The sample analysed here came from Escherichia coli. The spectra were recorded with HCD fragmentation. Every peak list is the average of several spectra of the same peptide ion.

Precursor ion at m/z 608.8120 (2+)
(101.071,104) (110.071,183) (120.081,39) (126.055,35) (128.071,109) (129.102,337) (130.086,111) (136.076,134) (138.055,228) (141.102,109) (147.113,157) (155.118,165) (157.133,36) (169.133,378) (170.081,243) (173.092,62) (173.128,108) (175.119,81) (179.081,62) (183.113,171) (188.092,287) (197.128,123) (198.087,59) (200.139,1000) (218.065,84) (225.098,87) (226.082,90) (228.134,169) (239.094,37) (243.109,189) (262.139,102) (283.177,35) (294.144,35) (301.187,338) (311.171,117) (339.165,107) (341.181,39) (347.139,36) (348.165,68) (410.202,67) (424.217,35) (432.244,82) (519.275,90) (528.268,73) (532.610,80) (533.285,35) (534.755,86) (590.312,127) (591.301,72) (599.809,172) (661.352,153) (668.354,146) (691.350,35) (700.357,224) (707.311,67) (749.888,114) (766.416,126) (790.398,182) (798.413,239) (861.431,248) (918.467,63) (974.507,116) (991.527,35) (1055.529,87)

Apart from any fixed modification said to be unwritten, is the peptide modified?
No, none.

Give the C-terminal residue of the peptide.
K = lysine.

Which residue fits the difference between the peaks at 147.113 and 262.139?
Measured gap 115.026 versus residue mass 115.027: a match to aspartate (D).

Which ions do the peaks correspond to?
y1 147.11, y2 262.14, y4 432.24, y5 519.28, y6 590.31, y7 661.35, y8 790.40, y9 861.43, y10 974.51, b2 243.11, y1-H2O 129.10, y1-NH3 130.09, b2-H2O 225.10, b2-NH3 226.08, b3-NH3 339.17, b4-NH3 410.20, a1 101.07, parent-H2O++ 599.81

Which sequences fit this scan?
QNIAEAASGIDK
Probability correct: 0.99

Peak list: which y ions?
y1, y2, y4, y5, y6, y7, y8, y9 and y10.

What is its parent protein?
Glyoxalase ElbB (elbB, P0ABU5), residues 196 to 207.